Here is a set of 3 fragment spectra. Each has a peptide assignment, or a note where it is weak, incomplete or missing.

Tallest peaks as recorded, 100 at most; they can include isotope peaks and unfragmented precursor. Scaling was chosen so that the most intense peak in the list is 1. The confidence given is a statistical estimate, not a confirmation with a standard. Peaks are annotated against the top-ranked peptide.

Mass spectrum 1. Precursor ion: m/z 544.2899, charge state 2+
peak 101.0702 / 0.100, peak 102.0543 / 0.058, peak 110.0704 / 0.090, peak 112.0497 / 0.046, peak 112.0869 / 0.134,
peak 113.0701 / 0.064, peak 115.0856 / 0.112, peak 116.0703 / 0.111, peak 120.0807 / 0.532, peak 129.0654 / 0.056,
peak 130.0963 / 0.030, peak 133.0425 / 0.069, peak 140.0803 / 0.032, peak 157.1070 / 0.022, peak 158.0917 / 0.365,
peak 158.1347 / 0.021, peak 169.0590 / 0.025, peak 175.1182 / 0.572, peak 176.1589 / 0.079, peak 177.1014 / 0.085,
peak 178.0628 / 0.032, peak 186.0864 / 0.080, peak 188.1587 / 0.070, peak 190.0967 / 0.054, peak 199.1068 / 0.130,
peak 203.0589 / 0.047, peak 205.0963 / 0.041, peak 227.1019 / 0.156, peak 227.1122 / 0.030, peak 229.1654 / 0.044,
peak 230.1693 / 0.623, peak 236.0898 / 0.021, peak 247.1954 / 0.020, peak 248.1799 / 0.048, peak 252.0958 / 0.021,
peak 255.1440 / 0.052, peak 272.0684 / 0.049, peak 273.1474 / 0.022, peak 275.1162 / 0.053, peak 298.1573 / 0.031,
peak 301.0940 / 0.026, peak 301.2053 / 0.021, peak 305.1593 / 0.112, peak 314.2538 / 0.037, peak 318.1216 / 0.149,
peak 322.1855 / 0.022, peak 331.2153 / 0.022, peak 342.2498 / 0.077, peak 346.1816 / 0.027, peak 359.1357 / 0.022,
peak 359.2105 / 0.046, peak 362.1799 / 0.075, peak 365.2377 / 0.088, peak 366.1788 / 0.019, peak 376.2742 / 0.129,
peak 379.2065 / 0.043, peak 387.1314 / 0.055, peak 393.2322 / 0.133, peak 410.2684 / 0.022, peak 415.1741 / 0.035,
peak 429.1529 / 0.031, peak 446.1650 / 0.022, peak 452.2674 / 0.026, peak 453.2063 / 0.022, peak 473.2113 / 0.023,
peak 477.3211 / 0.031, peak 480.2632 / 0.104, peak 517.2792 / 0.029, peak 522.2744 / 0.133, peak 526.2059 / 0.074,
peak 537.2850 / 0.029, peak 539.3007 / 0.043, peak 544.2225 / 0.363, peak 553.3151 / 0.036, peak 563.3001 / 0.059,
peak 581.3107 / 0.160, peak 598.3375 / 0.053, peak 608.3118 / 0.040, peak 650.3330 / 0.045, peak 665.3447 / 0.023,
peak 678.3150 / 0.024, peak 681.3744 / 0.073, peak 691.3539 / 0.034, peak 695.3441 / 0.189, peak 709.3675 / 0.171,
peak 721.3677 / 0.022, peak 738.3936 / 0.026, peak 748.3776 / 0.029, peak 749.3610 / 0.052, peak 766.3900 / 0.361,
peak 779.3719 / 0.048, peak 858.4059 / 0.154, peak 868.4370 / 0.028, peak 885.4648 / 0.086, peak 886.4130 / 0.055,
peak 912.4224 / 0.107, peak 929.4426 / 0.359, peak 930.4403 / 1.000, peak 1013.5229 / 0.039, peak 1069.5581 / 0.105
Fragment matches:
m/z 175.1182: y1 +R
m/z 322.1855: y2 +F
m/z 379.2065: y3 +G
m/z 608.3118: y5 +TQ
m/z 695.3441: y6 +S
m/z 393.2322: b1 +(tmt)-Y
m/z 480.2632: b2 +S
m/z 581.3107: b3 +T
m/z 709.3675: b4 +Q
m/z 766.3900: b5 +G
m/z 157.1070: y1-H2O
m/z 158.0917: y1-NH3
m/z 305.1593: y2-NH3
m/z 362.1799: y3-NH3
m/z 678.3150: y6-NH3
m/z 563.3001: b3-H2O
m/z 691.3539: b4-H2O
m/z 748.3776: b5-H2O
m/z 749.3610: b5-NH3
m/z 365.2377: a1
m/z 452.2674: a2
m/z 553.3151: a3
m/z 681.3744: a4
m/z 738.3936: a5
m/z 101.0702: imm. Q
m/z 112.0869: imm. R-NH3
m/z 120.0807: imm. F
m/z 230.1693: cleaved tag
Call: (tmt)-YSTQGFR, 0.85
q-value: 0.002; Order not shown by the fragments: none

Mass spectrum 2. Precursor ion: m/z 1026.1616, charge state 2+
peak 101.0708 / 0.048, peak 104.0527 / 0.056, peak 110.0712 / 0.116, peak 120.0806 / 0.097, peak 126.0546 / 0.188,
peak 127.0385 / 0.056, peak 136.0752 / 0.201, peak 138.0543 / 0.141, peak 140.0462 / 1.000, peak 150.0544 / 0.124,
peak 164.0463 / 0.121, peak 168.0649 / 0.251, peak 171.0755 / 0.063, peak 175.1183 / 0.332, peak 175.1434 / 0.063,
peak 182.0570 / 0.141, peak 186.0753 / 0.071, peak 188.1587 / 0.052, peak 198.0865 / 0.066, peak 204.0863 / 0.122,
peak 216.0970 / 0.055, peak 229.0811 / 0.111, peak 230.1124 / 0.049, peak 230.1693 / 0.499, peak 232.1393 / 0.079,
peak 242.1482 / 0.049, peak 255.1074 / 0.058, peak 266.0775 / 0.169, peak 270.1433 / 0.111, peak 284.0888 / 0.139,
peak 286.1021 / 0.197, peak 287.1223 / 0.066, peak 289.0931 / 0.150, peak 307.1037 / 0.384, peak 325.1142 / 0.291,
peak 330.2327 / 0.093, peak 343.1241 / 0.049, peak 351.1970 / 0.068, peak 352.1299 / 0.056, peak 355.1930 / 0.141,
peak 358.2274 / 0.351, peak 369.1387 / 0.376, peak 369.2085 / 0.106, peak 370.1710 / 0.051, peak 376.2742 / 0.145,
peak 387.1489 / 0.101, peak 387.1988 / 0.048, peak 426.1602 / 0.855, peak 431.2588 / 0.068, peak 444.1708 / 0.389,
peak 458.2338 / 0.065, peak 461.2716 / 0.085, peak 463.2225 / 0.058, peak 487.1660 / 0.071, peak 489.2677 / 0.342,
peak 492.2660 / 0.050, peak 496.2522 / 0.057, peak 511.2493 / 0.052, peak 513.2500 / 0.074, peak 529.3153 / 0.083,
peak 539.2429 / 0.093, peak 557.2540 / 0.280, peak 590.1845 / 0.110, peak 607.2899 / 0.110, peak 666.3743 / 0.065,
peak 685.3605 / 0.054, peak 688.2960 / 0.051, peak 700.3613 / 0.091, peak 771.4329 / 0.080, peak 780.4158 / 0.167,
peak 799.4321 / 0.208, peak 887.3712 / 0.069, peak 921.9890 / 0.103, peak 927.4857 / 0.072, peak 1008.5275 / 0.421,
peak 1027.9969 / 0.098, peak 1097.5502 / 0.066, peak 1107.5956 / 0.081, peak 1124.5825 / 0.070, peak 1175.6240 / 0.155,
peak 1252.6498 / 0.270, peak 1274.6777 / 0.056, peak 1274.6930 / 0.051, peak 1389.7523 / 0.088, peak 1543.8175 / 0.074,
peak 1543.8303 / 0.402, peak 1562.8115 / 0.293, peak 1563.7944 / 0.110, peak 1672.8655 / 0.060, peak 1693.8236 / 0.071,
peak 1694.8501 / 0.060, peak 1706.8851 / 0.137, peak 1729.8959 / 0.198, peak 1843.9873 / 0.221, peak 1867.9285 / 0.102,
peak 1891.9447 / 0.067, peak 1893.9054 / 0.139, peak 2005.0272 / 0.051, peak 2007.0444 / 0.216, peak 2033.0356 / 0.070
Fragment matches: none made
Call: no peptide assigned

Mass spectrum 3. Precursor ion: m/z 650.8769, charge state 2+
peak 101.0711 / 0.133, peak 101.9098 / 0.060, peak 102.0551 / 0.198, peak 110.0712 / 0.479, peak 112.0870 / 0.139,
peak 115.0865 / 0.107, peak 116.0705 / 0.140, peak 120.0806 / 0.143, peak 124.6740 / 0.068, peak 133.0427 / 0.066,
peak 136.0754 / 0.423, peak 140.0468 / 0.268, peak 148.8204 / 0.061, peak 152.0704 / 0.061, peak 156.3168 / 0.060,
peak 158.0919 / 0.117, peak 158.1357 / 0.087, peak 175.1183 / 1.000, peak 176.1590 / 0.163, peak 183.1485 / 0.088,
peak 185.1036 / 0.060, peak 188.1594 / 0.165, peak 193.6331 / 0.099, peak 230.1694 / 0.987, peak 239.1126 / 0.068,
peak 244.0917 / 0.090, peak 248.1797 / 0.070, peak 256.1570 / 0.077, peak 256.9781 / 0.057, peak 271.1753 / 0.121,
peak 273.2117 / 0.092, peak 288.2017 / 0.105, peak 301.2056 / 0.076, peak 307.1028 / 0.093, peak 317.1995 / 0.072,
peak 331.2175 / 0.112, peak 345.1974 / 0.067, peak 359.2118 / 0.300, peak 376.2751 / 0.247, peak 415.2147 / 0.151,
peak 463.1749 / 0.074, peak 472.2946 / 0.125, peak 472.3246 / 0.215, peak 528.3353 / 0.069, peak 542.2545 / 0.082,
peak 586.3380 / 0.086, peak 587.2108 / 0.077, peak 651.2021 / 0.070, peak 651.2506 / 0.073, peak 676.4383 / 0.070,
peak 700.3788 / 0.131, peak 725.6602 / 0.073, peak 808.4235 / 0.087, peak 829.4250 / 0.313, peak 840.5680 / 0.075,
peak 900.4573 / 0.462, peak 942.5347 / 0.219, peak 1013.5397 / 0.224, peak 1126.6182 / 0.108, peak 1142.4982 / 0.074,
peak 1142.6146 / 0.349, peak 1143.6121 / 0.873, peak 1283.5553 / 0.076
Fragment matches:
m/z 175.1183: y1 +R
m/z 288.2017: y2 +I
m/z 472.3246: y4 +AL
m/z 942.5347: y8
m/z 359.2118: b1 +(tmt)-E
m/z 472.2946: b2 +I
m/z 586.3380: b3 +N
m/z 700.3788: b4 +N
m/z 829.4250: b5 +E
m/z 900.4573: b6 +A
m/z 1013.5397: b7 +L
m/z 1126.6182: b8 +I
m/z 158.0919: y1-NH3
m/z 271.1753: y2-NH3
m/z 331.2175: a1
m/z 102.0551: imm. E
m/z 112.0870: imm. R-NH3
m/z 230.1694: cleaved tag
Call: (tmt)-EINNEALIR, 0.98
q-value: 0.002; Order not shown by the fragments: none

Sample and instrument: Biological source: Nematostella vectensis. Digested with trypsin. Data acquired on Q Exactive.